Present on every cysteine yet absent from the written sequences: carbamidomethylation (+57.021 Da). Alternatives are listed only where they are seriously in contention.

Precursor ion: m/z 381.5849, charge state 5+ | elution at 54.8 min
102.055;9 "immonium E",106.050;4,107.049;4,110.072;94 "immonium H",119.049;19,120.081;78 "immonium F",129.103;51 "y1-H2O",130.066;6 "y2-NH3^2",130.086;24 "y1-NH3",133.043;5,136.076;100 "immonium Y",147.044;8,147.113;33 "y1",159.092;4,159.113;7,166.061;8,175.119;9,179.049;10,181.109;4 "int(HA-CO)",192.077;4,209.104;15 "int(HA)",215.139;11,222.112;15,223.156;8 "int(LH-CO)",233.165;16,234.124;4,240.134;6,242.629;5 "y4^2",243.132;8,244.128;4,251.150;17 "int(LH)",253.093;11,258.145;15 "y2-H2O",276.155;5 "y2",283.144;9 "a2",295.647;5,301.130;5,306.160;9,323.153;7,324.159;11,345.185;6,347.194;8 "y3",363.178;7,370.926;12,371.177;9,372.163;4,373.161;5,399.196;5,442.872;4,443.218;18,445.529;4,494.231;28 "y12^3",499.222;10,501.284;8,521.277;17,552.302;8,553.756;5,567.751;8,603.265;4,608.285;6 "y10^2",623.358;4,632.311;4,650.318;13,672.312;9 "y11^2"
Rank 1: YFLHQSREETEHAEK (99%)
Mods: none
Chemical formula: C83H122N24O28
Theoretical neutral mass: 1902.8860 Da
Explained intensity: 60%
Cleavages seen: 7 of 14
Measured neutral mass: 1902.888 Da
Order not shown by the fragments: Y1-L3, S6-E11

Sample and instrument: The biological material was derived from Homo sapiens. Experimental condition: material: ejaculated spermatozoa. Enzyme used for proteolysis: trypsin. How were the ions fragmented? By HCD.